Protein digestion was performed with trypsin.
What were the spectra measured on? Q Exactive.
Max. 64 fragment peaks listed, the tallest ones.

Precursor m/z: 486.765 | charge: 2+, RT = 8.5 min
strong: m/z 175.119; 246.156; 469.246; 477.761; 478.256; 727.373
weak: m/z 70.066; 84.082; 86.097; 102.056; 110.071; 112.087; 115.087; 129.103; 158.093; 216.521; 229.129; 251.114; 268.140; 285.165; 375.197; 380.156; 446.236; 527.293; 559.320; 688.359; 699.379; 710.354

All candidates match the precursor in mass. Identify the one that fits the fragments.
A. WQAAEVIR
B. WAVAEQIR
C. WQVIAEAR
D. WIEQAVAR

The answer is C. b and y ions matched in the spectrum: 1 for A, 1 for B, 7 for C and 3 for D.

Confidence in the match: 0.95
Assigned peaks:
86.097  immonium L/I
102.056  immonium E
112.087  immonium R-NH3
158.093  y1-NH3
175.119  y1
229.129  y2-NH3
246.156  y2
375.197  y3
446.236  y4
477.761  precursor-H2O 2+
478.256  precursor-NH3 2+
527.293  b4
559.320  y5
699.379  a6
710.354  b6-NH3
727.373  b6